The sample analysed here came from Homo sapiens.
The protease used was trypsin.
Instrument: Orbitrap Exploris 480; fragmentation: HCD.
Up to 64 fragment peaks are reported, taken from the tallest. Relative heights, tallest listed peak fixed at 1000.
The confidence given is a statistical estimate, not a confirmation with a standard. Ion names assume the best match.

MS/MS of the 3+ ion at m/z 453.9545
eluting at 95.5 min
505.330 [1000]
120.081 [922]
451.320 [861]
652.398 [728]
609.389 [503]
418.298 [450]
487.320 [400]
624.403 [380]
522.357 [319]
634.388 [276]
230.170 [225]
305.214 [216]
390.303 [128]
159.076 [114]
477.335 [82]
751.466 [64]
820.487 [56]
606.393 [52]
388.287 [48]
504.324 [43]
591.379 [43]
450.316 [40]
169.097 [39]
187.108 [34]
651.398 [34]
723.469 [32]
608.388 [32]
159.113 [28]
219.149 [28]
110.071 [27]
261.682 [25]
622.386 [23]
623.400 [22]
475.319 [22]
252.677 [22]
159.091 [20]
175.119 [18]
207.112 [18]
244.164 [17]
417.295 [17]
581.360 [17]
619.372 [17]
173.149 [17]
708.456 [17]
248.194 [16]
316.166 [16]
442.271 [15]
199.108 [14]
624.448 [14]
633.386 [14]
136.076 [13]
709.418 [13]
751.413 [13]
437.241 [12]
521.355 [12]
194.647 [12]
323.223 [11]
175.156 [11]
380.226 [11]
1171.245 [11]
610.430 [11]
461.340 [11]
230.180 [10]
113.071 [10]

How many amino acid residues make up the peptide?
A total of 7 residues.

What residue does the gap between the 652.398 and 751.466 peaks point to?
The spacing of 99.068 matches valine (V), whose residue mass is 99.068.

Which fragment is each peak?
  451.320 y1+
  522.357 y2+
  261.682 y2++
  609.389 y3+
  708.456 y4+
  418.298 b1+
  505.330 b2+
  652.398 b3+
  751.466 b4+
  591.379 y3-H2O+
  487.320 b2-H2O+
  634.388 b3-H2O+
  820.487 b5-H2O+
  390.303 a1+
  477.335 a2+
  624.403 a3+
  723.469 a4+
  159.076 internal-SA
  159.113 internal-VS-CO
  169.097 internal-VS-H2O
  187.108 internal-VS
  120.081 immonium F
  305.214 tag ion

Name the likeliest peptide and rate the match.
#1 (+304.21)-LSFVSAK(+304.21) (near certain, 99%)